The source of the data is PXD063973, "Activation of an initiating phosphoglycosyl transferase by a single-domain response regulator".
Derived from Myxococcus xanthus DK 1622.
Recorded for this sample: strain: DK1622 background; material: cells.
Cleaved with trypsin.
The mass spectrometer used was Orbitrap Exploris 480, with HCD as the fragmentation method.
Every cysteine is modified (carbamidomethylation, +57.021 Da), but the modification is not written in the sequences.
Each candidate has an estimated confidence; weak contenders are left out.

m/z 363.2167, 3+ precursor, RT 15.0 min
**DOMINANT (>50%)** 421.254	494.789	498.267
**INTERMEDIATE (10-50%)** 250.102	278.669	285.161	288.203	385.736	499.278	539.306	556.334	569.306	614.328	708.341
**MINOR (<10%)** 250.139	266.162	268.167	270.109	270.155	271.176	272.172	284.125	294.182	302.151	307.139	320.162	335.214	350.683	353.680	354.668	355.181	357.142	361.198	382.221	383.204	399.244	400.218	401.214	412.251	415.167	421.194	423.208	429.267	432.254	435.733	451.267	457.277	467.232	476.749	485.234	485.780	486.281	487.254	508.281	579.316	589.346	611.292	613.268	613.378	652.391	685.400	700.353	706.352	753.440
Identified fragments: y4-NH3^2 270.155, y4^2 278.669, FAT-H2O internal 302.151, FAT internal 320.162, y5^2 335.214, PQR internal 382.221, y6^2 385.736, y7-H2O^2 412.251, y7^2 421.254, y8-H2O^2 485.780, y8^2 494.789, y4-NH3 539.306, y4 556.334, y5-NH3 652.391, y6-NH3 753.440
Sequences that fit:
  VFATIPQRR, 99%
Mods: none; Formula: C49H82N16O12; Intensity explained: 47%; Bond coverage: 5 of 8; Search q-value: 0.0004; Taxon: Myxococcus xanthus